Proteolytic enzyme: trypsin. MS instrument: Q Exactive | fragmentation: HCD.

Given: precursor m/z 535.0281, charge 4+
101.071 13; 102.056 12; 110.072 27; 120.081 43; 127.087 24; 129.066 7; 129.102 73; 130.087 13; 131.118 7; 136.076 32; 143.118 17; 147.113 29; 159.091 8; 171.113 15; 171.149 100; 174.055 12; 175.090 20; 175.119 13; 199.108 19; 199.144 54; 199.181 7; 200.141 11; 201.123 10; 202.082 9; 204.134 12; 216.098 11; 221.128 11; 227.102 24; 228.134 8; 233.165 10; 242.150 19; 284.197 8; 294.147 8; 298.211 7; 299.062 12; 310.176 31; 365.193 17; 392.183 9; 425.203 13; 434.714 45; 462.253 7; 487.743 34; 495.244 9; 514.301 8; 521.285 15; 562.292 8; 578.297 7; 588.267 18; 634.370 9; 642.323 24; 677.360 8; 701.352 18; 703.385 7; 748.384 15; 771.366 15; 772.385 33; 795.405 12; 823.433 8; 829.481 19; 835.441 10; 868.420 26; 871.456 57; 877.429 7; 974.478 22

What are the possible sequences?
NLHVGISNLTNPEATDKEGK
Assignment confidence: secure
Alternatives: none found

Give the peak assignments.
| m/z | ion |
|---|---|
| 147.113 | y1 |
| 204.134 | y2 |
| 748.384 | y7 |
| 877.429 | y8 |
| 974.478 | y9 |
| 487.743 | y9++ |
| 228.134 | b2 |
| 365.193 | b3 |
| 521.285 | b5 |
| 634.370 | b6 |
| 835.441 | b8 |
| 129.102 | y1-H2O |
| 130.087 | y1-NH3 |
| 703.385 | b7-H2O |
| 200.141 | a2 |
| 102.056 | imm E |
| 110.072 | imm H |

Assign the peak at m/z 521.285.
Peak m/z 521.285 -> b5: the first 5 residues (NLHVG), charge 1+.